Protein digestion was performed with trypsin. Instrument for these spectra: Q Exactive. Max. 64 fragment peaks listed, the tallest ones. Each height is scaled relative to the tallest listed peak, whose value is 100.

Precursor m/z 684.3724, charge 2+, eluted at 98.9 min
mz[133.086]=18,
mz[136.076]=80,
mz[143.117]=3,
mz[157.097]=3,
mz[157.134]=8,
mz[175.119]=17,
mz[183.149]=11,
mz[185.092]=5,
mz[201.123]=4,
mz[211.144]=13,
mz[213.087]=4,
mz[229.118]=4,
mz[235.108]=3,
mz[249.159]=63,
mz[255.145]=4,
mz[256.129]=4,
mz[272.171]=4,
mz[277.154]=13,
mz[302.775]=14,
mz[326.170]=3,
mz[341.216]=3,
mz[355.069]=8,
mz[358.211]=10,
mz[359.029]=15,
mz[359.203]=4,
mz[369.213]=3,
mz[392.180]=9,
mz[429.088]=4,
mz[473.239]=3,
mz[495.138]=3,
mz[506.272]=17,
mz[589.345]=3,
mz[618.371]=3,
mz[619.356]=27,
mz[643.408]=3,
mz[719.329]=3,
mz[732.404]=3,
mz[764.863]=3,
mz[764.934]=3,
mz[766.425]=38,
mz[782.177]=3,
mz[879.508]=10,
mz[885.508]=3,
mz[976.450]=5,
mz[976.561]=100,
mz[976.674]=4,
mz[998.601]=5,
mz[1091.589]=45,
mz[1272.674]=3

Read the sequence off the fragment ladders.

A neutral mass of 1366.730 Da follows from the precursor at m/z 684.3724 with charge 2+.

Beginning at water plus a proton (19.018), read the y ions from the C-terminus:
y1 175.119: +156.101 = R
y2 272.171: +97.052 = P
y3 359.203: +87.032 = S
y4 506.272: +147.069 = F
y5 619.356: +113.084 = L/I
y6 766.425: +147.069 = F
y7 879.508: +113.083 = L/I
y8 976.561: +97.053 = P
y9 1091.589: +115.028 = D
Gap between the last y ion and the whole peptide (MH+): 276.15 = a gap that may be L/I + Y (this step gives no order)

b fragments, read from the N-terminus, starting with one proton (1.007):
b2 277.154: +276.147 = a gap that may be L/I + Y (this step gives no order)
b3 392.180: +115.026 = D

Partial sequence: (276.147 Da)DPLFLFSPR. Each L may be isoleucine.

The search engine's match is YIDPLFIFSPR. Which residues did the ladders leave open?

Gap 276.147 -> YI (276.147)
Its calculated mass is 1366.729 Da, and the precursor gives 1366.730.

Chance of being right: 99%
Peaks accounted for:
immonium Y	136.076
internal SP-CO	157.097
y1	175.119
internal PL-CO	183.149
internal SP	185.092
internal ID-CO	201.123
internal PL	211.144
internal DP	213.087
internal ID	229.118
internal FS	235.108
a2	249.159
y2-NH3	255.145
y2	272.171
b2	277.154
internal IDP	326.170
internal PLF	358.211
y3	359.203
b3	392.180
internal DPLF	473.239
y4	506.272
y5	619.356
y6	766.425
y7	879.508
y8	976.561
y9	1091.589